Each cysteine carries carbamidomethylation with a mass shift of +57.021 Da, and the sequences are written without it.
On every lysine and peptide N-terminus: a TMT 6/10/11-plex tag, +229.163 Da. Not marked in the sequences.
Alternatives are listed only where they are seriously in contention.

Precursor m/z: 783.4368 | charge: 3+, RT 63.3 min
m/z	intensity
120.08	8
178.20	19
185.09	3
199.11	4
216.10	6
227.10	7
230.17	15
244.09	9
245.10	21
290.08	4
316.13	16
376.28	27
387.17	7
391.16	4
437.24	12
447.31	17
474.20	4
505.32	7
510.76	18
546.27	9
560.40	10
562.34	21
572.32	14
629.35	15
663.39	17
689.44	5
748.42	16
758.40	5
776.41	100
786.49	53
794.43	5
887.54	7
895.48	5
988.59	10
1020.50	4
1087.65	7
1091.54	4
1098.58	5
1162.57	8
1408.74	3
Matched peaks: 776.41: b6, 786.49: y5, 376.28: y1, 245.10: PM[Oxidation] internal, 447.31: y2, 316.13: PM[Oxidation]A internal, 748.42: a6, 230.17: whole tag, 629.35: b5, 572.32: b4, 988.59: y7, 560.40: y3, 120.08: Imm-F, 1162.57: b10, 387.17: PM[Oxidation]AA internal, 887.54: y6, 227.10: PE internal, 1087.65: y8, 1098.58: b10-CH4SO, 689.44: y4, 758.40: b6-H2O, 1020.50: b8, 1091.54: b9, 199.11: TP internal
Sequence: GIGN[Deamidated]GFPM[Oxidation]AAVVTTPEIAK
Confidence: 0.95
Theoretical neutral mass: 2347.2863 Da | Explained intensity: 72% | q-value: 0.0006

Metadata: Origin (species): Mus musculus. Sample details: run type: fraction series; material: liver; genotype: Hlcs floxed; time: 24 h fasted; tmt mix: eGFP-injected control and iCre-injected Hlcs liver knockout; fraction: 6. The enzyme used for digestion was trypsin. Peptides were fragmented with HCD and the spectra were recorded on Orbitrap Fusion Lumos.